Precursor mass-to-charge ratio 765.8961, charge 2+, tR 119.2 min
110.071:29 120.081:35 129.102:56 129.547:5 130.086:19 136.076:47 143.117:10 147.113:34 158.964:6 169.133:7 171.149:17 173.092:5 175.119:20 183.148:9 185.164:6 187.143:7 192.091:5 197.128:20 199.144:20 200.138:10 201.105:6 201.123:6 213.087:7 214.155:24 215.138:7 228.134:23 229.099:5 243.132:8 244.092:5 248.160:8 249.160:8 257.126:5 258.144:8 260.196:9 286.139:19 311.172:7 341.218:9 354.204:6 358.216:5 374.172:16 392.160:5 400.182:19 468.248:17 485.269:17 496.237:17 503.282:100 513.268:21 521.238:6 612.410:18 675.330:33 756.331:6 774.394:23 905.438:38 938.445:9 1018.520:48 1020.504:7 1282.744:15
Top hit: GDINILMVGDPSTAK - 99%
Molecular formula: C65H111N17O23S
Monoisotopic mass: 1529.7759 Da
Precursor mass error: +1.1 ppm
Bond coverage: 8 of 14
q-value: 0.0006
Protein: DNA replication licensing factor MCM3 (MCM3, P24279)
Taxon: Saccharomyces cerevisiae
Observed mass: 1529.778 Da
Stretches of unproven order: G1-I3, G9-D10, P11-A14
Marked peaks:
129.102  y1-H2O
130.086  y1-NH3
147.113  y1
173.092  internal TA
200.138  y2-H2O
201.123  y2-NH3
213.087  internal DP
228.134  internal IN
258.144  a3
286.139  b3
341.218  internal INI
358.216  internal ILM
400.182  b4
485.269  y5-H2O
496.237  b5-NH3
503.282  y5
513.268  b5
675.330  y7
774.394  y8
905.438  y9
1018.520  y10

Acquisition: The biological source of the sample is Saccharomyces cerevisiae. Conditions of this sample: material: whole cell lysate, affinity pulldown eluate; medium: YPD; time: mid-exponential phase. Proteolysis: trypsin. The spectra were recorded on Q Exactive.